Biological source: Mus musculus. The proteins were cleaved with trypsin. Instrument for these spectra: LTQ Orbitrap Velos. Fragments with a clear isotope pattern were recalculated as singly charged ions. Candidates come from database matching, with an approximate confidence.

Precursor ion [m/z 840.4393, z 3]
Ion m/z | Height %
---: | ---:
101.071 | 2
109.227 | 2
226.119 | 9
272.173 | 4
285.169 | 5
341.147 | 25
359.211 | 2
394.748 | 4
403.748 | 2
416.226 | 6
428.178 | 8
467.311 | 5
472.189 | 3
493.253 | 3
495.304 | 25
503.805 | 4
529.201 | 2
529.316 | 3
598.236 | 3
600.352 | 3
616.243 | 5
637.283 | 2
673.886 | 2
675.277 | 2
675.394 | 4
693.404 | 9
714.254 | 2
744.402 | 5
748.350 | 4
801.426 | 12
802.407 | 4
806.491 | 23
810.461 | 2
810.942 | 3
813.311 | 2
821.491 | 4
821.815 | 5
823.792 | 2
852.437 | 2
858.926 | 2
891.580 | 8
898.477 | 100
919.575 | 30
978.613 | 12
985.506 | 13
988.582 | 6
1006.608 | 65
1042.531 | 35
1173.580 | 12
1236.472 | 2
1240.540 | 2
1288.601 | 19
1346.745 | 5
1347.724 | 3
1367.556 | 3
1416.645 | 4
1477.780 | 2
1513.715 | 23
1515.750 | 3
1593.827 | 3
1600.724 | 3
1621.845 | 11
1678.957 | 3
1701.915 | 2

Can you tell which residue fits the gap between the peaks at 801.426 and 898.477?
Difference 97.051, in line with proline (P) (residue mass 97.053).

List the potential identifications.
RQPIPTLLSPQDMGSPGGSALGSPR
Estimated confidence: 99%

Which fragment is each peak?
272.173 (y2); 359.211 (y3); 416.226 (y4); 529.316 (y5); 600.352 (y6); 744.402 (y8); 801.426 (y9); 898.477 (y10); 985.506 (y11); 493.253 (y11++); 1042.531 (y12); 1173.580 (y13); 1288.601 (y14); 1416.645 (y15); 1513.715 (y16); 1600.724 (y17); 285.169 (b2); 495.304 (b4); 693.404 (b6); 806.491 (b7); 403.748 (b7++); 919.575 (b8); 1006.608 (b9); 503.805 (b9++); 1346.745 (b12); 673.886 (b12++); 1477.780 (b13); 1621.845 (b15); 748.350 (y16-H2O++); 675.394 (b6-H2O); 394.748 (b7-H2O++); 988.582 (b9-H2O); 802.407 (b15-H2O++); 467.311 (a4); 891.580 (a8); 978.613 (a9); 226.119 (internal QP); 341.147 (internal PQD); 428.178 (internal SPQD); 472.189 (internal PQDM); 616.243 (internal PQDMGS); 101.071 (Q immonium)